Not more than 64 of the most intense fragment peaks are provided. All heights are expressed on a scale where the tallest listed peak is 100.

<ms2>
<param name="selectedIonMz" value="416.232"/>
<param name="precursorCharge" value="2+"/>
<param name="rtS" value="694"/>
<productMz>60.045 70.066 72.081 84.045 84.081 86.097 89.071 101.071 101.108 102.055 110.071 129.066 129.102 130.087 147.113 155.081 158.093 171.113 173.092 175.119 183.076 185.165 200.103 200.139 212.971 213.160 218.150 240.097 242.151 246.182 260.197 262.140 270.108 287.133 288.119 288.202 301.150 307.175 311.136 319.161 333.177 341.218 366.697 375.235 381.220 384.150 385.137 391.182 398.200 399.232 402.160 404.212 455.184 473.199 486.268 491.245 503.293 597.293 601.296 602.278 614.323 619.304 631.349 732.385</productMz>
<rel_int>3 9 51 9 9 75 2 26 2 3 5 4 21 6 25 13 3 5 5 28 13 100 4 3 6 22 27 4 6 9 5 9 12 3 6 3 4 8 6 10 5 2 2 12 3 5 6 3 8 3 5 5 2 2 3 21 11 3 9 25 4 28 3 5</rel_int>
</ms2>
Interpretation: VIQSADAK
Match confidence: 99%
Alternative assignments: -
Mods: none | Monoisotopic mass: 830.4498 Da | Explained intensity: 68% | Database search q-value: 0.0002 | Observed mass: 830.449 Da
Peak annotations: 60.045 is imm. S, 72.081 is imm. V, 84.045 is imm. Q-NH3, 84.081 is imm. K-NH3, 86.097 is imm. L/I, 101.071 is imm. Q, 101.108 is imm. K, 129.102 is y1-H2O, 130.087 is y1-NH3, 147.113 is y1, 185.165 is a2, 200.139 is y2-H2O, 213.160 is b2, 218.150 is y2, 242.151 is internal IQ, 287.133 is internal QSA, 301.150 is y6-H2O^2+, 333.177 is y3, 341.218 is b3, 366.697 is y7^2+, 402.160 is internal QSAD, 404.212 is y4, 491.245 is y5, 597.293 is b6-NH3, 601.296 is y6-H2O, 602.278 is y6-NH3, 619.304 is y6, 732.385 is y7

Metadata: In terms of species, the sample is from Bos taurus. Sample details: strain: German Holstein; material: kidney cortex and medulla; medium: total mixed ration, 15% crude protein. Enzyme used for proteolysis: trypsin. The peptides were measured on Q Exactive HF.